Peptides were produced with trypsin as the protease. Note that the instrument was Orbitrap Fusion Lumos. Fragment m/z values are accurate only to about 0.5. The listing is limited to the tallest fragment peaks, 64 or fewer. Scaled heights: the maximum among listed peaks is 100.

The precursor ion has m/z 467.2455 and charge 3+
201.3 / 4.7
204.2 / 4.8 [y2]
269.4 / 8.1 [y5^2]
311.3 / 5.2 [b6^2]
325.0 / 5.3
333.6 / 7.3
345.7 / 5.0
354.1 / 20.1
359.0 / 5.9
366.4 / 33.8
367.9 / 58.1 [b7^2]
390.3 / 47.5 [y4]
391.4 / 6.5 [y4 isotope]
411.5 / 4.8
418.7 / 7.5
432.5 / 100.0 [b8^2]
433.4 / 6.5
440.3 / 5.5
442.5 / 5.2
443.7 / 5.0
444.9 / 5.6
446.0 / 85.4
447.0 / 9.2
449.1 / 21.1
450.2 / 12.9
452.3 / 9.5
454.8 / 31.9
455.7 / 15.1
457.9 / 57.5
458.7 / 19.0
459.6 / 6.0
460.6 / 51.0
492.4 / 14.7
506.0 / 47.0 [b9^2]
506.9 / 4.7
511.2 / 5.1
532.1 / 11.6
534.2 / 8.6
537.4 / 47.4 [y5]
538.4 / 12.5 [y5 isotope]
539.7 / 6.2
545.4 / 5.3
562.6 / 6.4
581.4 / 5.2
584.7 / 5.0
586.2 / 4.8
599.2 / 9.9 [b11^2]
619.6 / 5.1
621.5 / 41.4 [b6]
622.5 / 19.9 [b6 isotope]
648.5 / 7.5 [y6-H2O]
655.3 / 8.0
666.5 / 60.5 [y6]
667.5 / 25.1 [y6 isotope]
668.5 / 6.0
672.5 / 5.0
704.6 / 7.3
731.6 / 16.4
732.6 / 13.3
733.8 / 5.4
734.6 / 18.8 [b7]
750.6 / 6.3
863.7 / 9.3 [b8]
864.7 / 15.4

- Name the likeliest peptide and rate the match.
  LHAGELLEFGEGK
Match confidence: 98%

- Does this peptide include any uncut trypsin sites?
  It has none.

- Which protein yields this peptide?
  Zeaxanthin epoxidase, chloroplastic (Zep1-1, D8RMD9), residues 637 to 649; it is shared, with other genes numbering 1.